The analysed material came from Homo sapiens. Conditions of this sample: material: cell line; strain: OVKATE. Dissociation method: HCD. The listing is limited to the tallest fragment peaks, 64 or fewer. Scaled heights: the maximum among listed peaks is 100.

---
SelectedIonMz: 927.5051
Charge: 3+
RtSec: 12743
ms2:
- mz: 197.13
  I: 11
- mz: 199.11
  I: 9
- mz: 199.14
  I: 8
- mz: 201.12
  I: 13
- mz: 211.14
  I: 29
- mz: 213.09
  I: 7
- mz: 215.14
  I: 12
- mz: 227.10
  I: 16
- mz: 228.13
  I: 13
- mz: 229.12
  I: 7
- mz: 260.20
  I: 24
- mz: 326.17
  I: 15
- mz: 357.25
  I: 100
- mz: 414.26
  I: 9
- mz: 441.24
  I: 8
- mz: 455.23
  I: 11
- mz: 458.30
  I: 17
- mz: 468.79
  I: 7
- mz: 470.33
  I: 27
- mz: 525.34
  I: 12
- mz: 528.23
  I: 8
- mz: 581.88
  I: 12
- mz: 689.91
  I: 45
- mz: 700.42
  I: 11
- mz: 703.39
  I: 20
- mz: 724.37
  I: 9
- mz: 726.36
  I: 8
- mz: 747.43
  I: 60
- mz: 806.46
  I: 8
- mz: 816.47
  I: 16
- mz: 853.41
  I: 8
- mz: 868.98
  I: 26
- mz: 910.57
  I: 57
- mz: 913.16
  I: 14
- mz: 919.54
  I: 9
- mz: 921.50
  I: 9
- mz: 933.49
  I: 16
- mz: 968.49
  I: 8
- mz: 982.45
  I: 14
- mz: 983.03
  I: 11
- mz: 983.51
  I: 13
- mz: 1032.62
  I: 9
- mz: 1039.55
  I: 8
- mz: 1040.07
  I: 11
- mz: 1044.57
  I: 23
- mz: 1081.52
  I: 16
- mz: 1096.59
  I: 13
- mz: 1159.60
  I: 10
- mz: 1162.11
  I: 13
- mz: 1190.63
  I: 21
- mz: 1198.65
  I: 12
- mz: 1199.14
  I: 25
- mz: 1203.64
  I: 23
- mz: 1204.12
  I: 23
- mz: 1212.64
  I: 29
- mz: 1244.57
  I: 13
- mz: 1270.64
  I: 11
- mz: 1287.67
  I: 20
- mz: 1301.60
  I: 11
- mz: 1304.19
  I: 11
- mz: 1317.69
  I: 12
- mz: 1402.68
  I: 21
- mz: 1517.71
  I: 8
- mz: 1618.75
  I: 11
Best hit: TRRPNVVLLLTDDQDEVLGGMTPLK
How sure: 99%
Elemental formula: C120H206N34O39S
Matched intensity: 67%
Bonds covered: 17 of 24
Protein: N-acetylglucosamine-6-sulfatase (GNS, P15586)
Position in protein: 44-68
Order not shown by the fragments: T1-R3, P4-L8
Fragment annotation:
internal-LT-H2O: 197.13
internal-TP: 199.11
internal-VV: 199.14
internal-EV-CO: 201.12
internal-PL: 211.14
internal-LT: 215.14
internal-LGG: 228.13
internal-EV: 229.12
y_2: 260.20
y_3: 357.25
b_3: 414.26
y_4: 458.30
b_8(2+): 468.79
b_9(2+): 525.34
b_10(2+): 581.88
b_12(2+): 689.91
y_7: 703.39
b_13(2+): 747.43
b_7-NH3: 806.46
y_8: 816.47
b_15(2+): 868.98
b_8-NH3: 919.54
p-H2O(3+): 921.50
b_16(2+): 933.49
b_17(2+): 983.03
b_9-NH3: 1032.62
b_18(2+): 1039.55
y_10: 1044.57
b_20(2+): 1096.59
y_11: 1159.60
b_21(2+): 1162.11
b_22-H2O(2+): 1203.64
b_22-NH3(2+): 1204.12
b_22(2+): 1212.64
y_12-NH3: 1270.64
y_12: 1287.67
b_24(2+): 1317.69
y_13: 1402.68
y_14: 1517.71
y_15: 1618.75